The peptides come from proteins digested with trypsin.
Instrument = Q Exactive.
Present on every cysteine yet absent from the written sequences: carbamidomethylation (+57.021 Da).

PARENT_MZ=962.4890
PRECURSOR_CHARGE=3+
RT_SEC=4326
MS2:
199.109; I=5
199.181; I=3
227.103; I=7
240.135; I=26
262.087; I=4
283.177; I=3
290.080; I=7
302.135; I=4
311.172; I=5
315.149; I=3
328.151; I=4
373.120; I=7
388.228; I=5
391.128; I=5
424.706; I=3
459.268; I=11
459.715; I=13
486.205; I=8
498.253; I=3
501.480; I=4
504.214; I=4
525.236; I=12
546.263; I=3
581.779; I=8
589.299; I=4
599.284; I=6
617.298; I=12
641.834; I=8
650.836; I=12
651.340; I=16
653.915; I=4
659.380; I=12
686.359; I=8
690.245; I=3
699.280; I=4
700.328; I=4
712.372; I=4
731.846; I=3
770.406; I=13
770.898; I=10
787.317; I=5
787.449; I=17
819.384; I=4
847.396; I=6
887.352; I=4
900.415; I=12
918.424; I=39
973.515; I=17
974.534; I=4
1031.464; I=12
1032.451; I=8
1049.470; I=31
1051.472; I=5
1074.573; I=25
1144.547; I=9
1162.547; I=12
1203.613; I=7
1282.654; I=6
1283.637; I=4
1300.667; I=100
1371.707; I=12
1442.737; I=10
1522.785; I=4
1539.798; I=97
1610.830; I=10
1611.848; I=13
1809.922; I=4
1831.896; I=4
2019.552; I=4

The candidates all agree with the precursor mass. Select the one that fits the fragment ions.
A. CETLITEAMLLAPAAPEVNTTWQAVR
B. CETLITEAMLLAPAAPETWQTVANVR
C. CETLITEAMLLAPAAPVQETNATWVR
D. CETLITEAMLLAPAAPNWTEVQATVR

Choice B (CETLITEAMLLAPAAPETWQTVANVR). For the b and y ions, the match counts are 18 for A, 23 for B, 17 for C and 17 for D.

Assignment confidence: 0.99
Annotated peaks:
- y11, 1300.667
- y14, 1539.798
- b8, 918.424
- b9, 1049.470
- internal-APA, 240.135
- y9, 1074.573
- y8, 973.515
- y7, 787.449
- y11++ 13C, 651.340
- y14++, 770.406
- b9-H2O, 1031.464
- y12, 1371.707
- y11++, 650.836
- b10, 1162.547
- y6, 659.380
- b8-H2O, 900.415
- b5, 617.298
- y4, 459.268
- y13, 1442.737
- y15, 1610.830
- b10-H2O, 1144.547
- b4-H2O, 486.205
- y11-H2O++, 641.834
- y12++, 686.359
- y10, 1203.613
- b3-H2O, 373.120
- b2, 290.080
- internal-PE, 227.103
- b7, 847.396
- b5-H2O, 599.284
- y11-H2O, 1282.654
- b3, 391.128
- internal-PE-CO, 199.109
- internal-APAA, 311.172
- y3, 388.228
- internal-TEA, 302.135
- a2, 262.087
- internal-PET, 328.151
- y11-NH3, 1283.637
- b4, 504.214
- y14-NH3, 1522.785
- a5, 589.299
- b6-H2O, 700.328